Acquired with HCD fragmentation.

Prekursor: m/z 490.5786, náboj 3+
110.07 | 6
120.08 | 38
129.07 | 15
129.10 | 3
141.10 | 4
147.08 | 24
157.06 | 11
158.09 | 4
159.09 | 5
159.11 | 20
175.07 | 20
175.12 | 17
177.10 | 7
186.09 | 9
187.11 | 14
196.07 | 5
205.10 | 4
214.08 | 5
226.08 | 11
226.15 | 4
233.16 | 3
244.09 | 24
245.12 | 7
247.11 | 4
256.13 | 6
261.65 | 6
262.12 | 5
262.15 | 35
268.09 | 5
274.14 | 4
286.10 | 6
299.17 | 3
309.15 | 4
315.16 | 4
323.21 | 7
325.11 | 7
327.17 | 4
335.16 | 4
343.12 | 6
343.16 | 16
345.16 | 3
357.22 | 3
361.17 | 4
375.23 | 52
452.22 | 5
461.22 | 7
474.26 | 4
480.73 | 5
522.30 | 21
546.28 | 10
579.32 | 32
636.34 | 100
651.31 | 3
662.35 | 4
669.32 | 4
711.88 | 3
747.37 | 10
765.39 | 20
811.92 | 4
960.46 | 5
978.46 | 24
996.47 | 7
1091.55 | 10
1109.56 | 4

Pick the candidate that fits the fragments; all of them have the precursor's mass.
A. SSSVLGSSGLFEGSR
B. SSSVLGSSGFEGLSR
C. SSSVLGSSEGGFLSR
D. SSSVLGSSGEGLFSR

Answer: C (SSSVLGSSEGGFLSR). Looking at matched b and y ions, we get 8 for A, 9 for B, 13 for C and 11 for D.

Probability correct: 0.99
Identified fragments: 120.08 [imm. F], 147.08 [a2], 157.06 [b2-H2O], 158.09 [y1-NH3], 159.11 [int SV-CO], 175.07 [b2], 175.12 [y1], 177.10 [int GF-CO], 187.11 [int SV], 205.10 [int GF], 244.09 [b3-H2O], 245.12 [y2-NH3], 256.13 [int SSV-H2O], 261.65 [y4(2+)], 262.12 [int GGF], 262.15 [y2], 274.14 [int SSV], 343.16 [b4-H2O], 357.22 [y3-H2O], 361.17 [b4], 375.23 [y3], 461.22 [y9-H2O(2+)], 474.26 [b5], 522.30 [y4], 546.28 [y11-H2O(2+)], 579.32 [y5], 636.34 [y6], 747.37 [y7-H2O], 765.39 [y7], 978.46 [y10-H2O], 996.47 [y10], 1091.55 [y11-H2O], 1109.56 [y11]